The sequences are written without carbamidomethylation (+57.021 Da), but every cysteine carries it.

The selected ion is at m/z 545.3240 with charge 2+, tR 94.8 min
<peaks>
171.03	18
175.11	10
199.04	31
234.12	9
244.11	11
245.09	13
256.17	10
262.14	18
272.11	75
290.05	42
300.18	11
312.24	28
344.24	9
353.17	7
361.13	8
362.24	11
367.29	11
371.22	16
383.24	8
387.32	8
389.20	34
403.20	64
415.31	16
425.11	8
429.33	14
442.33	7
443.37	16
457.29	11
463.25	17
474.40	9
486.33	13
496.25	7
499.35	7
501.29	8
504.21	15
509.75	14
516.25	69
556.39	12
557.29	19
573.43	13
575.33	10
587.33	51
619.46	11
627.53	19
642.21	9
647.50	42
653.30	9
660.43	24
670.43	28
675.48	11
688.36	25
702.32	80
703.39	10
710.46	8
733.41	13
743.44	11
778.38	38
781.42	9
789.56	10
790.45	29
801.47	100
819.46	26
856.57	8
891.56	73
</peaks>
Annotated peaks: 234.12 -> y2 +SK, 362.24 -> y4 +GA, 463.25 -> y5 +T, 647.50 -> y7 +IA, 778.38 -> y8 +M, 891.56 -> y9 +L, 496.25 -> y10^2+ +V, 199.04 -> b2 +VV, 312.24 -> b3 +L, 443.37 -> b4 +M, 556.39 -> b5 +I, 627.53 -> b6 +A, 856.57 -> b9 +TGA, 344.24 -> y4-18, 425.11 -> b4-18, 710.46 -> b7-18, 415.31 -> a4
What it could be:
#1 VVLMIATGASK (prob. 0.99)
Elemental formula: C48H88N12O14S
Error: +6.5 ppm
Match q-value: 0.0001
From protein: Glucosamine-6-phosphate isomerase (CGC20_35010, A0A3Q8IG77)
Position in protein: 198-208
Taxon: Leishmania donovani
Neutral mass: 1088.633 Da
Residues whose order the peaks leave open: G8-A9, S10-K11

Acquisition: Source species: Leishmania donovani. The sample: strain: HU3; material: promastigote cells; time: mid-logarithmic growth phase; medium: RPMI with 10% fetal bovine serum and hemin. Digested with trypsin. Spectrometer: LTQ Orbitrap Velos. Fragment masses are of low resolution, good to about 0.5 m/z.